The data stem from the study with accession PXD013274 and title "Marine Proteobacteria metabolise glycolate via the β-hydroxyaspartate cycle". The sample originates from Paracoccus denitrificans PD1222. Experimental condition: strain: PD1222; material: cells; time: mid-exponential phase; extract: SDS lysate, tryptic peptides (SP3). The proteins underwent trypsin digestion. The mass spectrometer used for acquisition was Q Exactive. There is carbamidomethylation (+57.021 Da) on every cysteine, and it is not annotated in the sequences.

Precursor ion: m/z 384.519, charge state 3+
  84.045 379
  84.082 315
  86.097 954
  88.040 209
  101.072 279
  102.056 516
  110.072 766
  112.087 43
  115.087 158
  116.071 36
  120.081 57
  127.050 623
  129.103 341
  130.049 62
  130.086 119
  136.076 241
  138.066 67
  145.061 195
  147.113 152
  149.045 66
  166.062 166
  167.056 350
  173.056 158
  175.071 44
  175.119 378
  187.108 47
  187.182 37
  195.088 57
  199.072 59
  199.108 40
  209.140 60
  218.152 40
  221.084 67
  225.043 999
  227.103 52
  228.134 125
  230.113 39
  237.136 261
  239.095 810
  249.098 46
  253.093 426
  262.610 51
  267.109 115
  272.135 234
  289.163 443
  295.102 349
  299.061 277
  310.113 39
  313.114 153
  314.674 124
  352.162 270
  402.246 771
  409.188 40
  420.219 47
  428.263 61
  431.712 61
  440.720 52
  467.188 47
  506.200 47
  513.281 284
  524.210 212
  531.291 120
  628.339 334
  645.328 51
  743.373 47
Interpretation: GDVHDPELNR
Match probability: 99%
Not ruled out: none
Mods: none
Elemental formula: C47H74N16O18
Calculated monoisotopic mass: 1150.5367 Da
Explained intensity: 48%
Precursor neutral mass: 1150.535 Da
Order not fixed by the main ion series: G1-D2
Assignments: [(86.097, "Imm-L/I"), (402.246, "y3"), (110.072, "Imm-H"), (102.056, "Imm-E"), (289.163, "y2"), (84.045, "Imm-E-H2O"), (175.119, "y1"), (628.339, "y5"), (513.281, "y4-H2O"), (352.162, "int DVH"), (272.135, "y2-NH3"), (524.210, "b5"), (88.040, "Imm-D"), (145.061, "a2"), (173.056, "b2"), (314.674, "y5++"), (531.291, "y4"), (431.712, "y7-H2O++"), (440.720, "y7++"), (262.610, "b5++"), (743.373, "y6"), (506.200, "b5-H2O"), (467.188, "int DVHD"), (112.087, "Imm-R-NH3"), (409.188, "b4")]